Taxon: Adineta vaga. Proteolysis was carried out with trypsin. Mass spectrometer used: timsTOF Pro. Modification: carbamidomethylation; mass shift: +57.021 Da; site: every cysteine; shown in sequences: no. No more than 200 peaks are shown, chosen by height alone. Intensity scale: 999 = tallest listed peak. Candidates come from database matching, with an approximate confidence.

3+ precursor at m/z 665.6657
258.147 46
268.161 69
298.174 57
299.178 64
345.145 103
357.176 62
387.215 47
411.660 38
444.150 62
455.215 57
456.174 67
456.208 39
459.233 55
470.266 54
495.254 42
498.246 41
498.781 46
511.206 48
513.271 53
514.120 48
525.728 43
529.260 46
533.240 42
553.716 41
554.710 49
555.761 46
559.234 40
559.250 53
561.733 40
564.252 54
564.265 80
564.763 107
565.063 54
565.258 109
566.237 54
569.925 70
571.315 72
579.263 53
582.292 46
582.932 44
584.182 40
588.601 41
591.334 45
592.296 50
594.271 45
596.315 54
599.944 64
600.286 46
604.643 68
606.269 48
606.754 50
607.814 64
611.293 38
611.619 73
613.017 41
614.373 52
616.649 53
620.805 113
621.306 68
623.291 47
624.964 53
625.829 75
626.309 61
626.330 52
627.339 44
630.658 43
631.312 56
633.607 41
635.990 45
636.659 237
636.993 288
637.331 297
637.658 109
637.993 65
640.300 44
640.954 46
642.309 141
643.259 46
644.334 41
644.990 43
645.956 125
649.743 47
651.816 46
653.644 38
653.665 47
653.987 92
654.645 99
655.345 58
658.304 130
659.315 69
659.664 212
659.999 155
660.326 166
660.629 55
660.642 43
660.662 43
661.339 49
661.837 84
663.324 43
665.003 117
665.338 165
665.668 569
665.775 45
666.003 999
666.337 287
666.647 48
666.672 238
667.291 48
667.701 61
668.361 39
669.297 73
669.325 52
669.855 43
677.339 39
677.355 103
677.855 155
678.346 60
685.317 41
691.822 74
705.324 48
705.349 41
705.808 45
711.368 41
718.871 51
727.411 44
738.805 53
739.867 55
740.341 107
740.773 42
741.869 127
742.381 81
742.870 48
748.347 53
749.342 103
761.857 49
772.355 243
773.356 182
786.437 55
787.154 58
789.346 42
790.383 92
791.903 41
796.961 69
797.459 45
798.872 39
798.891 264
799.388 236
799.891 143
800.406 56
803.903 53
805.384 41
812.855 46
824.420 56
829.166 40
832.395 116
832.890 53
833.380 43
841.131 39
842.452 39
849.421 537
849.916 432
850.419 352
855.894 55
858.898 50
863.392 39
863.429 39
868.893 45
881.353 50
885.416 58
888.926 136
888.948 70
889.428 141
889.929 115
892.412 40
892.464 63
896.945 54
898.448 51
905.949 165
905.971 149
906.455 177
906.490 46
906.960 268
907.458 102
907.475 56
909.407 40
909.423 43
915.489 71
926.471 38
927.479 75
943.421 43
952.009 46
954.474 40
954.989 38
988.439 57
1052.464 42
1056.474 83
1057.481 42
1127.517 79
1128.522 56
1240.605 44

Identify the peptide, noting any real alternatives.
1. SPLTNELIAFHNVCSHR, 99%

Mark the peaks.
298.174 b(3), 357.176 int. NEL, 455.215 y(7)^2+, 495.254 b(5)-H2O, 498.246 int. FHNV, 511.206 int. HNVC, 513.271 b(5), 559.250 y(4), 564.265 y(9)^2+, 564.763 y(9)^2+ iso1, 620.805 y(10)^2+, 621.306 y(10)^2+ iso1, 636.659 y(16)^3+, 636.993 y(16)^3+ iso1, 637.331 y(16)^3+ iso2, 640.300 y(5)-H2O, 642.309 b(6), 658.304 y(5), 659.664 precursor-H2O^3+, 659.999 precursor-H2O^3+ iso1, 665.668 precursor^3+, 666.003 precursor^3+ iso1, 666.337 precursor^3+ iso2, 666.672 precursor^3+ iso3, 668.361 int. PLTNEL, 677.355 y(11)^2+, 677.855 y(11)^2+ iso1, 718.871 b(13)^2+, 741.869 y(12)^2+, 772.355 y(6), 773.356 y(6) iso1, 790.383 b(14)-NH3^2+, 798.891 b(14)^2+, 799.388 b(14)^2+ iso1, 799.891 b(14)^2+ iso2, 849.421 y(14)^2+, 849.916 y(14)^2+ iso1, 850.419 y(14)^2+ iso2, 896.945 y(15)-H2O^2+, 905.949 y(15)^2+, 906.455 y(15)^2+ iso1, 906.960 y(15)^2+ iso2, 907.458 y(15)^2+ iso3, 909.407 y(7), 954.474 y(16)^2+, 1056.474 y(8), 1057.481 y(8) iso1, 1127.517 y(9), 1128.522 y(9) iso1, 1240.605 y(10)